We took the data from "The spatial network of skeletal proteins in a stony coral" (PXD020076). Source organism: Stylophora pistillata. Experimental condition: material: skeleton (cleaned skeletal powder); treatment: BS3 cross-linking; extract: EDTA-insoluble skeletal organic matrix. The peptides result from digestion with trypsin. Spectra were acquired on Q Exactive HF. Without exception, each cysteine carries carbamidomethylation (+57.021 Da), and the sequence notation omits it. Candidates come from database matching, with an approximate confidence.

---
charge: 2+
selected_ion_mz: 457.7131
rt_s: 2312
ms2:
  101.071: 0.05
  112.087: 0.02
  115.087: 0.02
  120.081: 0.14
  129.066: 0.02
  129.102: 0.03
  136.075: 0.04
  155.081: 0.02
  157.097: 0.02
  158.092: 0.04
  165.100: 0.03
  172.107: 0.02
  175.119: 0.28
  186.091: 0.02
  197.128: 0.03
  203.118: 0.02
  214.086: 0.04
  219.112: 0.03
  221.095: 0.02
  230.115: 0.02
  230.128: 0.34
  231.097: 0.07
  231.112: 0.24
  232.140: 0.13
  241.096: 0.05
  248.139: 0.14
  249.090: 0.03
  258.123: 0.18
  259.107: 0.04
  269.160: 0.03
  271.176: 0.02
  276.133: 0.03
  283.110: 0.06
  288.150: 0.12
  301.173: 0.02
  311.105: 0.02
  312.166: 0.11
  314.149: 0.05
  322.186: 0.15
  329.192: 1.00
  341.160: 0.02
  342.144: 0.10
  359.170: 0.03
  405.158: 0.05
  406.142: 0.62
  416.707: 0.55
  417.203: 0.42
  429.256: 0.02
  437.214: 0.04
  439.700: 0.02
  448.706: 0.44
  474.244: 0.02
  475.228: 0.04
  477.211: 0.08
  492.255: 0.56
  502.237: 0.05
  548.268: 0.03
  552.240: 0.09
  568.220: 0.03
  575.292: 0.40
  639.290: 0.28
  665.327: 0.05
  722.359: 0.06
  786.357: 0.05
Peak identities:
175.119 y1 +R
232.140 y2 +G
329.192 y3 +P
492.255 y4 +Y
639.290 y5 +M[+15.9949]
786.357 y6 +F
276.133 b2 +QF
158.092 y1-17
312.166 y3-17
474.244 y4-18
475.228 y4-17
575.292 y5-64
722.359 y6-64
258.123 b2-18
259.107 b2-17
359.170 b3-64
405.158 b3-18
406.142 b3-17
568.220 b4-18
101.071 a1
248.139 a2
448.706 p-18(2+)
155.081 internal-PG
283.110 internal-M[+15.9949]Y-28
311.105 internal-M[+15.9949]Y
112.087 imm. R-17
120.081 imm. F
136.075 imm. Y
First choice: QFM[+15.9949]YPGR, probability 0.99
Precursor mass error: +0.0 ppm
Explained intensity: 63%
Backbone bonds with an ion: 6 of 6
From protein: Uncharacterized protein (AWC38_SpisGene19252, A0A2B4RH34)
Protein positions: 152-158
Taxon: Stylophora pistillata
Measured neutral mass: 913.412 Da